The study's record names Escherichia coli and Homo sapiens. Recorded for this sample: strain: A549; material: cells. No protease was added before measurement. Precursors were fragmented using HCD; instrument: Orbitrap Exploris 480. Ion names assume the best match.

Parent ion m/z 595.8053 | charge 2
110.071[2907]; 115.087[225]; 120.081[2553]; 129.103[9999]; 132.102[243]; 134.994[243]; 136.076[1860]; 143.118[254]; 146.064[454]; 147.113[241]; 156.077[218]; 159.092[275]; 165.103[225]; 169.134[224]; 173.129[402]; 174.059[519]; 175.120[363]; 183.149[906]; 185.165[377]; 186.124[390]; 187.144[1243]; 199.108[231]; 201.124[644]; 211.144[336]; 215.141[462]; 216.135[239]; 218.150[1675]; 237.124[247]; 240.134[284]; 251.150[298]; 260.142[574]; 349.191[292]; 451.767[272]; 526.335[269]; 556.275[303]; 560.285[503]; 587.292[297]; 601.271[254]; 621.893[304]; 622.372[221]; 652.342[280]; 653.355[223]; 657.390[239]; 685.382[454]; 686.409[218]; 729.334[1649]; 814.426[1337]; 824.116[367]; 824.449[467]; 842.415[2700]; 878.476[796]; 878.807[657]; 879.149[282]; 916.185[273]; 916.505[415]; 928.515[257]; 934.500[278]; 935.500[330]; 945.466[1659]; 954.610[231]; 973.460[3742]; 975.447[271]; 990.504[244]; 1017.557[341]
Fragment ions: y2+ at 218.150, y3+ at 349.191, y8++ at 451.767, y9+ at 1017.557, b1+ at 174.059, b6+ at 729.334, b7+ at 842.415, b8+ at 973.460, y2-NH3+ at 201.124, a1+ at 146.064, a7+ at 814.426, a8+ at 945.466, prec-NH3++ at 587.292
ID: (ac)-MDGRVQLMKA, probability 0.99
Intensity explained: 31%; Cleavages seen: 5 of 9